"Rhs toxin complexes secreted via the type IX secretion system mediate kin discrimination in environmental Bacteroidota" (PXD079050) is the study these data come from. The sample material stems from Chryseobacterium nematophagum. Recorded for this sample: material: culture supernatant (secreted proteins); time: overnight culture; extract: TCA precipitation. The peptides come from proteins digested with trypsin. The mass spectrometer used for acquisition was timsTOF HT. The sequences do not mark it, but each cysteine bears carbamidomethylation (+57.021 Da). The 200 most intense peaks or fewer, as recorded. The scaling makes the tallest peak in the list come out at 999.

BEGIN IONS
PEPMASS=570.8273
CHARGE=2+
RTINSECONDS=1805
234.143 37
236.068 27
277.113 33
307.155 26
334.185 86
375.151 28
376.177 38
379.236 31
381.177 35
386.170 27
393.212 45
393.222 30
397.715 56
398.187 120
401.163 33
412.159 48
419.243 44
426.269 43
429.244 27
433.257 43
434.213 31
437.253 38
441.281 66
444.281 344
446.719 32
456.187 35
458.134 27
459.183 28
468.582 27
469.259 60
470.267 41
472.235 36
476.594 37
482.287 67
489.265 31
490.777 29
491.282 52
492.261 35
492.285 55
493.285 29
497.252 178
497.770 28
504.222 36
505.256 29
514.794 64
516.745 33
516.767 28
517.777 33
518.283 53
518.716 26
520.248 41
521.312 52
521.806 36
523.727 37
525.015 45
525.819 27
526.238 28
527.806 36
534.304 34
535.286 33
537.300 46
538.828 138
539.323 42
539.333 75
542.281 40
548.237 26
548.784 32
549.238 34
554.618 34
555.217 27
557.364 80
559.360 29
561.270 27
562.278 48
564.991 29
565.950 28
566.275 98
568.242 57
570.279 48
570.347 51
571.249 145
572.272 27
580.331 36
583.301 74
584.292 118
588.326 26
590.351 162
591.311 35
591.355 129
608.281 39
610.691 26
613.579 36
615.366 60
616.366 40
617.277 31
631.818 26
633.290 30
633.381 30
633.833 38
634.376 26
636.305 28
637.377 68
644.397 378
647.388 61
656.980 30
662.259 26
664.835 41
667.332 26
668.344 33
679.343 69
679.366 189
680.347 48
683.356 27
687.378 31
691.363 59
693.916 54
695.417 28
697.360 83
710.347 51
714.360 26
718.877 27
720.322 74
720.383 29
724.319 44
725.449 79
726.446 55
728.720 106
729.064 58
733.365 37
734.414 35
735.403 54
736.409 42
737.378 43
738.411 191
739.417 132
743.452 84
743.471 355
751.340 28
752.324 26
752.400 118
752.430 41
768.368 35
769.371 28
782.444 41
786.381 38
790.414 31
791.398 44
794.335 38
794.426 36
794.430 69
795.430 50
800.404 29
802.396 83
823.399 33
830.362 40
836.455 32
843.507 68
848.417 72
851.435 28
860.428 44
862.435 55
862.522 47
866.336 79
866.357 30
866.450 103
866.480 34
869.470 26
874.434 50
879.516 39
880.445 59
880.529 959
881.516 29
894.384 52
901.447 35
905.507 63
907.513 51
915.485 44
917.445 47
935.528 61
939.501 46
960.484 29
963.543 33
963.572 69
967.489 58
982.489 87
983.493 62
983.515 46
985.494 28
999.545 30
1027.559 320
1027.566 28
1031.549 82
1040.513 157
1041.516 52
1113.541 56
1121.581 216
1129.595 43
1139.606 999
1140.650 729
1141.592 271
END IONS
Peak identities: 234.143 is y2 +SK, 444.281 is y4 +PI, 557.364 is y5 +L, 644.397 is y6 +S, 743.471 is y7 +V, 880.529 is y8 +H, 1027.559 is y9 +M[Oxidation], 398.187 is b3 +IM[Oxidation]H, 497.252 is b4 +V, 584.292 is b5 +S, 697.360 is b6 +L, 794.430 is b7 +P, 397.715 is b7++, 907.513 is b8 +I, 497.770 is b9++ +S, 426.269 is y4-H2O, 725.449 is y7-H2O, 862.522 is y8-H2O, 334.185 is b3-CH4SO, 433.257 is b4-CH4SO, 566.275 is b5-H2O, 679.366 is b6-H2O, 843.507 is b8-CH4SO, 469.259 is a4, 879.516 is a8, 538.828 is parent-CH4SO++, 1140.650 is parent, 437.253 is int HVSL, 539.333 is parent-CH4SO++ isotope, 726.446 is y7-H2O isotope, 795.430 is b7 isotope
Best match: IM[Oxidation]HVSLPISK - 99%
Mods: oxidation on M2
Formula: C51H89N13O14S
Matched intensity: 36%
Bonds covered: 9 of 9
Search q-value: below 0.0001